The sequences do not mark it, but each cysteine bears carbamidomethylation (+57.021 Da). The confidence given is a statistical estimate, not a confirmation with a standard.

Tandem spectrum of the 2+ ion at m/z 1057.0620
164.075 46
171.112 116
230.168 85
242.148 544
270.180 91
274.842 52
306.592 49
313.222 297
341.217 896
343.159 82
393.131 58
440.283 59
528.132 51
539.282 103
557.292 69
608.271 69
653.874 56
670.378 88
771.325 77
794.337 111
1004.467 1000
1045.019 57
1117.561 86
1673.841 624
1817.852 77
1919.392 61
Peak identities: y5 608.271, y7 +GE 794.337, y9 +PI 1004.467, y10 +I 1117.561, y16 1673.841, b2 +AV 171.112, b3 +A 242.148, b4 +V 341.217, b5 +V 440.283, a4 313.222, internal VAV 270.180, internal PSAS 343.159, internal PSASTL 557.292
Putative IDs:
#1 AVAVVPSASTLIPIGEQMDSK (prob. 0.90)
Modifications: none
Molecular formula: C92H157N23O31S
Theoretical neutral mass: 2112.1137 Da
Share of listed intensity explained: 82%
Bond coverage: 8 of 20
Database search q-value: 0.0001
From protein: Immune mapped protein 2 N-terminal domain-containing protein (TGGT1_255420, S7WAV9)
Residues: 238-258
Species: Toxoplasma gondii
Precursor neutral mass: 2112.109 Da
Residues whose order the peaks leave open: A1-V2, P6-L11, P13-I14, G15-E16, Q17-K21

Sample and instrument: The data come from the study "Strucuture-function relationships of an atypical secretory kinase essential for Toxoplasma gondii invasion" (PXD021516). Sample organism: Toxoplasma gondii GT1. Toxoplasma gondii tachyzoites with the rhoptry kinase RON13 knocked down were compared with parental parasites. RON4 was immunoprecipitated and analysed by mass spectrometry to study the RON complex. The study aims to show how RON13 affects phosphorylation and invasion. The protease here was trypsin. Acquisition was done on Q Exactive Plus.